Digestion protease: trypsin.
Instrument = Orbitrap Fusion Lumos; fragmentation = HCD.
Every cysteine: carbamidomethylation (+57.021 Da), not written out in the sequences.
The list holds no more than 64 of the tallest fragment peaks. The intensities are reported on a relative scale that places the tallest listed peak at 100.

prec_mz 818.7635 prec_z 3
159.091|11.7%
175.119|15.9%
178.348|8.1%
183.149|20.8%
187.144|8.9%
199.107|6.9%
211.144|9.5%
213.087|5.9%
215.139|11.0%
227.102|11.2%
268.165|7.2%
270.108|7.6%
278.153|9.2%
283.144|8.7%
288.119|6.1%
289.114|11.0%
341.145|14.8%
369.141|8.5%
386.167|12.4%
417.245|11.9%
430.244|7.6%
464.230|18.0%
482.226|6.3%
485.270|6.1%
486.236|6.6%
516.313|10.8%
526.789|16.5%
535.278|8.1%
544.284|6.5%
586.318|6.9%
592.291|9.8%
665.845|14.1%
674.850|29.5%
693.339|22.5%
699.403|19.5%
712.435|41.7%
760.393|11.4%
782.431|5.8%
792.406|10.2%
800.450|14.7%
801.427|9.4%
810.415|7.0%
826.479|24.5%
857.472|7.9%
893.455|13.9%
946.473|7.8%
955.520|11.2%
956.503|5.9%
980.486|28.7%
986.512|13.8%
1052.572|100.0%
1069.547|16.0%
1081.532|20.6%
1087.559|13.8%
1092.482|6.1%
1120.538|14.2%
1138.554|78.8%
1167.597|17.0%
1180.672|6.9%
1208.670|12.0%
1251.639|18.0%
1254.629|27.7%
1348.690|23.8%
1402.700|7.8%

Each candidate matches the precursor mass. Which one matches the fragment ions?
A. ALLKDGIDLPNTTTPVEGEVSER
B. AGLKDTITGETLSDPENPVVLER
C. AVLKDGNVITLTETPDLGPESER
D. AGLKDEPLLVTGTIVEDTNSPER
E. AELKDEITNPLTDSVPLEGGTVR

It is B, AGLKDTITGETLSDPENPVVLER. Matched b and y ions by option: 2 for A, 19 for B, 1 for C, 2 for D and 1 for E.

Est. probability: 0.99
Labelled peaks: 175.119 [y1], 417.245 [y3], 516.313 [y4], 712.435 [y6], 826.479 [y7], 955.520 [y8], 1052.572 [y9], 526.789 [y9(2+)], 1167.597 [y10], 1254.629 [y11], 485.270 [b5], 586.318 [b6], 699.403 [b7], 800.450 [b8], 857.472 [b9], 986.512 [b10], 1087.559 [b11], 544.284 [b11(2+)], 1402.700 [b14], 1069.547 [b11-H2O], 535.278 [b11-H2O(2+)], 693.339 [b14-NH3(2+)], 187.144 [internal TI-CO], 199.107 [internal PE-CO], 213.087 [internal DP], 215.139 [internal TI], 227.102 [internal PE], 270.108 [internal TGE-H2O], 288.119 [internal TGE], 341.145 [internal PEN]